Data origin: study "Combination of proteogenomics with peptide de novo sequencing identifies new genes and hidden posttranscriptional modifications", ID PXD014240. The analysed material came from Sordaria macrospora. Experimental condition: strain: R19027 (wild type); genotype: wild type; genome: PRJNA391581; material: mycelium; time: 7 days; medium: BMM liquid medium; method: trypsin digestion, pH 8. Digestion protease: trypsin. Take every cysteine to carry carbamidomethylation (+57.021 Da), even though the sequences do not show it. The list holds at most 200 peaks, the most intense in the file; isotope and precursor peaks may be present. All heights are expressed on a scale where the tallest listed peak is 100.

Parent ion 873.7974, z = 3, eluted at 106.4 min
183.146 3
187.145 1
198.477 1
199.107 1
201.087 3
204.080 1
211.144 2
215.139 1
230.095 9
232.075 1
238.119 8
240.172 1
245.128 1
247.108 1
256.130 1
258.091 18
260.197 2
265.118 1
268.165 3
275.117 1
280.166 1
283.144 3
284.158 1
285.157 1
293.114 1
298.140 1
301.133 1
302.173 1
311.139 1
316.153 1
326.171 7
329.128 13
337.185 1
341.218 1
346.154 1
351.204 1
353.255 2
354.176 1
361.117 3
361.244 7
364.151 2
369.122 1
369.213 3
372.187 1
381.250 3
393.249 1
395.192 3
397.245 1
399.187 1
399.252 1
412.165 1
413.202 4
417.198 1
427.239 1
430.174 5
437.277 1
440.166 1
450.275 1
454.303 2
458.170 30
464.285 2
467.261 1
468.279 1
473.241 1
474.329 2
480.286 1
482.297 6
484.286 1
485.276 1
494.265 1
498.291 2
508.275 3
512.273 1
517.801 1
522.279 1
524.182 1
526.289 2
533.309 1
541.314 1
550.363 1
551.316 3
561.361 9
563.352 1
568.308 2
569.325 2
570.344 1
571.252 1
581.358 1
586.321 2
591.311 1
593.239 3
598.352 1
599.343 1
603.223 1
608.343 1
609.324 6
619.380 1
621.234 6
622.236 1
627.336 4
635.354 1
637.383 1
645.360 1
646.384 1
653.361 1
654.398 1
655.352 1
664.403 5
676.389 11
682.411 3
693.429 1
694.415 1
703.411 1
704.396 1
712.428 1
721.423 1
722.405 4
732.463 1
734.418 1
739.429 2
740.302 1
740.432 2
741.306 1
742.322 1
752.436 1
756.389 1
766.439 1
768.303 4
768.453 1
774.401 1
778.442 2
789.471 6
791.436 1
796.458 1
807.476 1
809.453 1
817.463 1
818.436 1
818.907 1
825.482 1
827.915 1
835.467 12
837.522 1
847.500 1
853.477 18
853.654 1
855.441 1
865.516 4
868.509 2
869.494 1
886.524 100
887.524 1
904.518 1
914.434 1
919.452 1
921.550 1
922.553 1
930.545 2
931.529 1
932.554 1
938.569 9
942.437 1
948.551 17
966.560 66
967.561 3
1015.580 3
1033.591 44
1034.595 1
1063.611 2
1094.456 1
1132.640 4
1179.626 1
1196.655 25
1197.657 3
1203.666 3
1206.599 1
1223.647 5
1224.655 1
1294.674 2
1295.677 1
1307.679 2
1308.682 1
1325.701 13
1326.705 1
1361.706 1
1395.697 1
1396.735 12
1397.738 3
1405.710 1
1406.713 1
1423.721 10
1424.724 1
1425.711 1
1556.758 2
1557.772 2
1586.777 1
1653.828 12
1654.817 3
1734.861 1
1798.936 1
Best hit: TPGLISLGGGLPCAEYFPIDSITLK (secure, 99%)
Chemical formula: C120H191N27O36S
Calculated monoisotopic mass: 2618.3666 Da
Mass error: +1.4 ppm
Share of listed intensity explained: 85%
Backbone bonds with an ion: 22 of 24
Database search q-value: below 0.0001
Protein match: aromatic-amino-acid transaminase (SMACR_04612, A0A8S9A1H6)
Matched peaks: int IT-CO (187.15), b2 (199.11), int AE (201.09), int CA-CO (204.08), int LP (211.14), int IT (215.14), int PC-CO (230.10), int CA (232.08), b3-H2O (238.12), int FP (245.13), b3 (256.13), int PC (258.09), y2 (260.20), int EY-CO (265.12), int PGL (268.17), int YF-CO (283.14), int SIT-H2O (284.16), int LGGG (285.16), int EY (293.11), int IDS-H2O (298.14), int SIT (302.17), int YF (311.14), int IDS (316.15), int PID (326.17), int PCA (329.13), a4 (341.22), b4-H2O (351.20), int CAE (361.12), y3 (361.24), int AEY (364.15), b4 (369.21), int PGLI (381.25), int PIDS (413.20), int DSIT (417.20), a5 (454.30), int PCAE (458.17), b5-H2O (464.29), int PGLIS (468.28), int FPID (473.24), y4 (474.33), b5 (482.30), int CAEY (524.18), int PIDSI (526.29), b6-H2O (551.32), y5 (561.36), b6 (569.33), int PCAEY (621.23), int PCAEY iso1 (622.24), int PIDSIT (627.34), b7-H2O (664.40), y6 (676.39), b7 (682.41), b8-H2O (721.42), b8 (739.43), b8 iso1 (740.43), int PCAEYF (768.30), b9-H2O (778.44), y7 (789.47), b9 (796.46), y14-NH3²⁺ (818.91), a10 (825.48), b10-H2O (835.47), b10 (853.48), y8-H2O (868.51), y8-NH3 (869.49), y8 (886.52), y8 iso1 (887.52), a11 (938.57), b11-H2O (948.55), b11 (966.56), b11 iso1 (967.56), y9-H2O (1015.58), y9 (1033.59), y9 iso1 (1034.60), b12 (1063.61), y10-NH3 (1179.63), y10 (1196.66), y10 iso1 (1197.66), b13 (1223.65), b13 iso1 (1224.66), b14 (1294.67), b14 iso1 (1295.68), y11-H2O (1307.68), y11-H2O iso1 (1308.68), y11 (1325.70), y11 iso1 (1326.71), y12 (1396.74), y12 iso1 (1397.74), b15-H2O (1405.71), b15-H2O iso1 (1406.71), b15 (1423.72), b15 iso1 (1424.72), y13 (1556.76), y13 iso1 (1557.77), b16 (1586.78), y14 (1653.83)